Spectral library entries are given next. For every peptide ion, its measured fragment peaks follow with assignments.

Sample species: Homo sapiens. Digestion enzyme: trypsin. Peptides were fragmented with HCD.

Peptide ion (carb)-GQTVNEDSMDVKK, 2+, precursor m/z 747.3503
118.062	11	?
129.103	32	y1-H2O
147.114	23	y1
173.129	8	?
186.088	28	?
189.773	6	?
212.425	5	?
216.267	5	?
227.005	6	?
229.093	43	b2
244.092	6	int NE
248.136	6	?
251.151	6	?
257.200	7	y2-H2O
262.375	7	?
275.208	14	y2
286.116	7	?
293.315	5	?
312.131	88	b3-H2O
330.142	41	b3
374.279	10	y3
407.100	7	?
409.415	8	?
411.200	40	b4-H2O
489.299	8	y4
703.381	10	?
707.377	26	y6
729.350	8	?
730.365	10	?
822.407	34	y7
933.456	9	?
951.453	14	y8
956.153	7	?
1048.468	11	y9-NH3
1065.486	100	y9
1164.563	37	y10
1265.640	9	?
1266.622	28	?
1267.592	11	?
Confidence: very strong, 99%